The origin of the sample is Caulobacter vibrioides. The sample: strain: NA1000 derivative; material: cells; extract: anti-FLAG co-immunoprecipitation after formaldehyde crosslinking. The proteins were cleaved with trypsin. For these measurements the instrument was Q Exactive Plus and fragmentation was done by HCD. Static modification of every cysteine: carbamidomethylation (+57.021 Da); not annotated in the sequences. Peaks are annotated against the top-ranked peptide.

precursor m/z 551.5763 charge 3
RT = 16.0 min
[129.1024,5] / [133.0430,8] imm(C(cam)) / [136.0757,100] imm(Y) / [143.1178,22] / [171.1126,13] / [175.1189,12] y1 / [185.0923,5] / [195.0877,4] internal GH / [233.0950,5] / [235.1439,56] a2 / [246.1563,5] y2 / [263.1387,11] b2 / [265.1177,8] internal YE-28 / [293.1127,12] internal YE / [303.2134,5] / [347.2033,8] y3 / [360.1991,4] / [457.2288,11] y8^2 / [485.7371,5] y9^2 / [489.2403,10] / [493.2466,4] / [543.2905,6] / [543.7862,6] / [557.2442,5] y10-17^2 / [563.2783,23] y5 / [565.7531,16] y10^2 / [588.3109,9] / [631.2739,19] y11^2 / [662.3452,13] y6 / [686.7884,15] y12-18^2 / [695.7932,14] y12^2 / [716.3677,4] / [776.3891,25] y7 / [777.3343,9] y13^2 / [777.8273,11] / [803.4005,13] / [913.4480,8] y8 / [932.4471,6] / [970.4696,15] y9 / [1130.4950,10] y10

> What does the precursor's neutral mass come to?
1651.707 Da, found by subtracting 1.00728 from the m/z and multiplying the difference by 3.

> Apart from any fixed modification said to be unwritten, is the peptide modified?
No, none to report.

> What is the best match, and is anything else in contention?
* VYEMCGHNVSETAR, 99%
Probably mixed in: GLESQVEANR/2 at m/z 551.78, with b2 171.11, y3 360.20, y4 489.24, y5 588.31, y6 716.37, y7 803.40, y8 932.45